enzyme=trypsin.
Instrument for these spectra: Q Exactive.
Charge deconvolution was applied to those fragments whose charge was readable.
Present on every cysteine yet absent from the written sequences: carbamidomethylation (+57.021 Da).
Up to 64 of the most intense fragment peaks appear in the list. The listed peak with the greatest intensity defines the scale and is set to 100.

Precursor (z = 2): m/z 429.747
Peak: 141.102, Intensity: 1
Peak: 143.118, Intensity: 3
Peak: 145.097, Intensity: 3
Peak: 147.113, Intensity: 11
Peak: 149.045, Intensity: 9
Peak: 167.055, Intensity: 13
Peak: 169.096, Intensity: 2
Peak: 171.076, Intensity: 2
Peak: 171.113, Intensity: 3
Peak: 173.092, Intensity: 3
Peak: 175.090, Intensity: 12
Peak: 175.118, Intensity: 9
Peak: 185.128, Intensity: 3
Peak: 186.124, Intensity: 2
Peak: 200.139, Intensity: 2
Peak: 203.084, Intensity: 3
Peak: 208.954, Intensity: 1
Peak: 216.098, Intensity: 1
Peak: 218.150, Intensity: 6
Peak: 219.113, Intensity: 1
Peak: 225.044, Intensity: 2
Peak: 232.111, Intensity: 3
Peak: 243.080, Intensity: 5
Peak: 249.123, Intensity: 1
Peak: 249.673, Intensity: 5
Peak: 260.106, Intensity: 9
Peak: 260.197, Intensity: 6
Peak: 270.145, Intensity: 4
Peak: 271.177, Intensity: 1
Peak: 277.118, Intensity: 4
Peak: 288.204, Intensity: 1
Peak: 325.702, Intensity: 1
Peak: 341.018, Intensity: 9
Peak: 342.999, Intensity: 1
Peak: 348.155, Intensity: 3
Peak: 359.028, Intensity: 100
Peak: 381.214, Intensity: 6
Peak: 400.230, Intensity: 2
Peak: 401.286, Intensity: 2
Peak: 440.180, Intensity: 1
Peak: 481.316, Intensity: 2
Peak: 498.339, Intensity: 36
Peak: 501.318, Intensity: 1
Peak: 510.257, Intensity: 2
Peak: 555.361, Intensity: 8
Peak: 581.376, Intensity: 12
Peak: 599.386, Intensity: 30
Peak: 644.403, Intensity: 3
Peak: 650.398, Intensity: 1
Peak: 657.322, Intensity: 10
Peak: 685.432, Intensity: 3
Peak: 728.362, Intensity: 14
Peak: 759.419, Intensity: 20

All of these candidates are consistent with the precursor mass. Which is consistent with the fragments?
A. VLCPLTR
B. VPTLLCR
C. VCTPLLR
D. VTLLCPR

C - VCTPLLR.

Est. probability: 99%
Ions assigned:
498.34 y4
599.39 y5
759.42 y6
581.38 y5-H2O
260.11 b2
175.12 y1
249.67 y4²⁺
232.11 a2
401.29 y3
481.32 y4-NH3
271.18 y2-NH3
288.20 y2